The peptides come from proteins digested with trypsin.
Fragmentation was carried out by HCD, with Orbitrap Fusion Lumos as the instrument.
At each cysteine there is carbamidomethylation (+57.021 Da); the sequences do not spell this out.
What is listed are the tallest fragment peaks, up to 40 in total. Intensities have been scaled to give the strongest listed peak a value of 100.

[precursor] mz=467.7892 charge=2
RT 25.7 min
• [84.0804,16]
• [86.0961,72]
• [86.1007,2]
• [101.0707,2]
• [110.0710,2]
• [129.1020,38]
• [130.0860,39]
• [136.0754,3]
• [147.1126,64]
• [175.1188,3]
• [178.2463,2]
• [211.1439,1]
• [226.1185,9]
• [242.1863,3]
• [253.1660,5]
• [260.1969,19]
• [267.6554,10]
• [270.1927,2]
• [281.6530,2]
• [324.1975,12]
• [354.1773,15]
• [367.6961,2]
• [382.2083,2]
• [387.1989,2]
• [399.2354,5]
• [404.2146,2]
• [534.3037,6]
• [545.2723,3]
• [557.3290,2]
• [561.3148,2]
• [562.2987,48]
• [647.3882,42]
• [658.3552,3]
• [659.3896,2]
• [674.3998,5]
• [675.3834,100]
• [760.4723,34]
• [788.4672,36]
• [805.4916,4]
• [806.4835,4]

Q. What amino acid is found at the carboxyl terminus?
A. Lysine, K.

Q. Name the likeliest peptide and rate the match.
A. LREYIIK 99%

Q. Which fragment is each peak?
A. imm(K-NH3) = 84.0804; imm(L/I) = 86.0961; y1-H2O = 129.1020; y1-NH3 = 130.0860; imm(Y) = 136.0754; y1 = 147.1126; y2-H2O = 242.1863; b2-NH3 = 253.1660; y2 = 260.1969; b2 = 270.1927; b4^2+ = 281.6530; b3-NH3 = 382.2083; b3 = 399.2354; a4 = 534.3037; b4-NH3 = 545.2723; b4 = 562.2987; a5 = 647.3882; b5-NH3 = 658.3552; b5 = 675.3834; a6 = 760.4723; b6 = 788.4672